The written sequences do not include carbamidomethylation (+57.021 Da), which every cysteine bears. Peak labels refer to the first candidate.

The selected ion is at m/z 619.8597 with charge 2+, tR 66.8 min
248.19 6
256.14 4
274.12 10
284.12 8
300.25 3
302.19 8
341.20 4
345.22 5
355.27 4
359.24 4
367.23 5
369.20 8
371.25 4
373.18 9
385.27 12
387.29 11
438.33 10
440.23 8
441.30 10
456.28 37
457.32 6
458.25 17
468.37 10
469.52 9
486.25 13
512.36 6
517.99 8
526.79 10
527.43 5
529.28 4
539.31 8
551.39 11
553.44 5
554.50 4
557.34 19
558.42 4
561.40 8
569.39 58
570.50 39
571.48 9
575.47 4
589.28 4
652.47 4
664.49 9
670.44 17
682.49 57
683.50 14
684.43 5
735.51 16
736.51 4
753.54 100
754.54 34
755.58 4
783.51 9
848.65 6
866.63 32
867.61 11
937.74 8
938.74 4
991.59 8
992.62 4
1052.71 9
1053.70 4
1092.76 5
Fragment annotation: 248.19: y2, 385.27: y3, 456.28: y4, 569.39: y5, 682.49: y6, 753.54: y7, 866.63: y8, 937.74: y9, 1052.71: y10, 526.79: y10++, 302.19: b3, 373.18: b4, 486.25: b5, 557.34: b6, 670.44: b7, 783.51: b8, 991.59: b10, 1092.76: b11, 367.23: y3-H2O, 438.33: y4-H2O, 551.39: y5-H2O, 664.49: y6-H2O, 735.51: y7-H2O, 848.65: y8-H2O, 517.99: y10-H2O++, 561.40: y11-H2O++, 284.12: b3-H2O, 355.27: b4-H2O, 468.37: b5-H2O, 539.31: b6-H2O, 652.47: b7-H2O, 274.12: a3, 345.22: a4, 458.25: a5, 457.32: y4 M+1, 558.42: b6 M+1, 683.50: y6 M+1, 754.54: y7 M+1, 867.61: y8 M+1, 938.74: y9 M+1, 992.62: b10 M+1, 1053.70: y10 M+1
Candidate peptides:
#1 VSDALAILAHTK (prob. 99%)
Molecular formula: C55H95N15O17 | Monoisotopic mass: 1237.7030 Da | Explained intensity: 80% | Bonds covered: 10 of 11 | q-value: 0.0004 | Source protein: Large ribosomal subunit protein uL22 (rplV, Q601K9) | Taxon: Mesomycoplasma hyopneumoniae | Precursor neutral mass: 1237.705 Da | Stretches of unproven order: V1-S2

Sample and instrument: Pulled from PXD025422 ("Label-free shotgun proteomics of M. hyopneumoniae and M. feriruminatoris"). Organisms in this study: Mesomycoplasma hyopneumoniae 232 and Mycoplasma feriruminatoris. Conditions of this sample: strain: 232; material: cells; medium: Hayflick medium without glucose with 0.5% sodium pyruvate; time: 48 h growth. The proteins underwent trypsin digestion. Acquisition: CID on LTQ Orbitrap Velos. MS2 resolution: low (0.5 m/z tolerance).